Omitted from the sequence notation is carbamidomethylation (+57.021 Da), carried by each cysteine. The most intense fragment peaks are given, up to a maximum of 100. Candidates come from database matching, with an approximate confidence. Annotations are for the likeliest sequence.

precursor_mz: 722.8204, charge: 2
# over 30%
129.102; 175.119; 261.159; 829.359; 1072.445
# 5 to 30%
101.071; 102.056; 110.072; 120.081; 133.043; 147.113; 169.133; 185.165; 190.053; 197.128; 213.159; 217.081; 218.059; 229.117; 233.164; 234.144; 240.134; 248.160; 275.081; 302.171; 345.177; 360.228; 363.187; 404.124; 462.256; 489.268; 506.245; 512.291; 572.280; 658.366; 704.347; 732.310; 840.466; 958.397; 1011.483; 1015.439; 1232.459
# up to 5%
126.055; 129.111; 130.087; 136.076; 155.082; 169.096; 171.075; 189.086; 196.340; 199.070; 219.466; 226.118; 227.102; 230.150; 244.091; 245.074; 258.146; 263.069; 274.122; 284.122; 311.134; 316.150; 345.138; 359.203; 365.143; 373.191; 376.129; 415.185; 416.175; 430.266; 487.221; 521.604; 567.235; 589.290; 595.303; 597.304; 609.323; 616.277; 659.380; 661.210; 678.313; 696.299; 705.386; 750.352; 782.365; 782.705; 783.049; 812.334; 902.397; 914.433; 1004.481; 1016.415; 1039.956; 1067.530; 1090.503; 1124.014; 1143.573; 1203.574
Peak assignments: 175.12 = y1; 572.28 = y5; 732.31 = y6; 829.36 = y7; 415.19 = y7 2+; 958.40 = y8; 1015.44 = y9; 1072.45 = y10; 1232.46 = y11; 213.16 = b2; 373.19 = b3; 616.28 = b6; 812.33 = y7-NH3; 185.17 = a2; 244.09 = int GGE; 275.08 = int CGG; 284.12 = int GEP; 404.12 = int CGGE; 102.06 = immonium E; 133.04 = immonium C(cam)
Plausible peptides:
* VLCGGEPCPENGR: very high, 99%
Formula: C57H93N19O21S2
Calculated monoisotopic mass: 1443.6235 Da
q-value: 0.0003
Neutral mass: 1443.626 Da
Residues the ladder does not order: V1-L2, P9-G12

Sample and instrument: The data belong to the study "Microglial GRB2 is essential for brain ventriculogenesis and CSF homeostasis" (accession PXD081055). Source organism: Mus musculus. Experimental condition: material: whole brain; genotype: wild type (Grb2 fl/fl control). Digestion: trypsin. MS2 spectra: HCD, acquired on Q Exactive Plus.